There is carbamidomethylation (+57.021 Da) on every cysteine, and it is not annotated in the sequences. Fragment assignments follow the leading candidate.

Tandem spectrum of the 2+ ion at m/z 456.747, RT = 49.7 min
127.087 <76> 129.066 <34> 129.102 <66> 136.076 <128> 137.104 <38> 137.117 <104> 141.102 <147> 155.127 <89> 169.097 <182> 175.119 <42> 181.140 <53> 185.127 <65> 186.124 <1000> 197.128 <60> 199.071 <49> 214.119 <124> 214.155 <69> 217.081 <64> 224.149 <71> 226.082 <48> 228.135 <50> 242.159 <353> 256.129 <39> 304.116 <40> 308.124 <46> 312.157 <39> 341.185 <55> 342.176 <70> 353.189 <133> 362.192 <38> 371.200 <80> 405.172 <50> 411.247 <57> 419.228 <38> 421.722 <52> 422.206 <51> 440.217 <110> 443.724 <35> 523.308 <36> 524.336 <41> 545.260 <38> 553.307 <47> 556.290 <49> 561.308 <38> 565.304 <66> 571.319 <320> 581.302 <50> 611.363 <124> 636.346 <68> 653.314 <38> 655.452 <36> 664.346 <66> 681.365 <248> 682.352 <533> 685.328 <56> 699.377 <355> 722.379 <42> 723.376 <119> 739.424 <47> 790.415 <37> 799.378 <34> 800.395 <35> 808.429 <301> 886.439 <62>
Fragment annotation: 155.13 is y1 +K[+8.0142], 242.16 is y2 +S, 371.20 is y3 +E, 571.32 is y5 +LS, 699.38 is y6 +Q, 214.12 is b2 +NV, 342.18 is b3 +Q, 137.12 is y1-H2O, 224.15 is y2-H2O, 353.19 is y3-H2O, 553.31 is y5-H2O, 681.37 is y6-H2O, 682.35 is y6-NH3, 341.19 is y6-H2O^2, 186.12 is a2, 199.07 is int. SE-H2O, 217.08 is int. SE, 228.14 is int. VQ, 304.12 is int. SES
Putative IDs:
1. NVQLSESK[+8.0142] 0.99
Monoisotopic mass: 911.4804 Da; Share of listed intensity explained: 56%; Bonds covered: 5 of 7; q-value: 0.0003

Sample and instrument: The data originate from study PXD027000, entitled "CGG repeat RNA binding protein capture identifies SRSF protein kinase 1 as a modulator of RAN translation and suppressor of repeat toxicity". Source organism: Homo sapiens. Conditions of this sample: strain: HEK293T; material: cells; extract: FLAG pull-down of PP7-tagged RNA. Digestion was done with trypsin. The peptide ions were fragmented by HCD; the mass spectrometer was Orbitrap Fusion.